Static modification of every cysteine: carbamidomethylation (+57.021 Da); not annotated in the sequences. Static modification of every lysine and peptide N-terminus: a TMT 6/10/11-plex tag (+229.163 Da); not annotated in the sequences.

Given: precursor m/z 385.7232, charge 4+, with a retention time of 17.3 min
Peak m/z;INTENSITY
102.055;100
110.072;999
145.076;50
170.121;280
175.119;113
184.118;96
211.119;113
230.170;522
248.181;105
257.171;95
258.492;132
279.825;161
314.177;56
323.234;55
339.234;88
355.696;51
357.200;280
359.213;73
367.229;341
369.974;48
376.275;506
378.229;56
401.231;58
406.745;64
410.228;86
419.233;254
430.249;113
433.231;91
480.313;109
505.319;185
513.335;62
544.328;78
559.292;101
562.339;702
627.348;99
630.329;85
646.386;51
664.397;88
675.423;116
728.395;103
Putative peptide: HLM[Oxidation]THLGEK (very strong)
PTMs: oxidation on M3
Monoisotopic mass: 1538.8645 Da
Precursor mass error: -0.5 ppm
Explained intensity: 65%
Bonds covered: 8 of 8
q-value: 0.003
From protein: Myosin essential light chain (I6LKT3)
Protein positions: 107-115
Fragment matches: 110.072 (imm(H)) | 562.339 (y3) | 230.170 (cleaved tag) | 376.275 (y1) | 367.229 (b1) | 505.319 (y2) | 675.423 (y4) | 480.313 (b2) | 728.395 (b4) | 102.055 (imm(E)) | 627.348 (b3) | 184.118 (b1²⁺) | 433.231 (b5²⁺) | 664.397 (b4-CH4SO) | 339.234 (a1) | 544.328 (y3-H2O) | 406.745 (y5²⁺) | 314.177 (b3²⁺) | 355.696 (b4-H2O²⁺)

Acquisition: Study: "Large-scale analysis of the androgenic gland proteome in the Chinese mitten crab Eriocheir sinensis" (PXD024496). Origin (species): Eriocheir sinensis. Proteome profiling of the androgenic gland of the Chinese mitten crab, part of a genome project that combined multiple omics to study sexual development. Androgenic gland samples from three crabs were analysed with no experimental groups. Recorded for this sample: material: androgenic gland. Digestion enzyme: trypsin. Note that the data were acquired on Q Exactive HF with HCD fragmentation.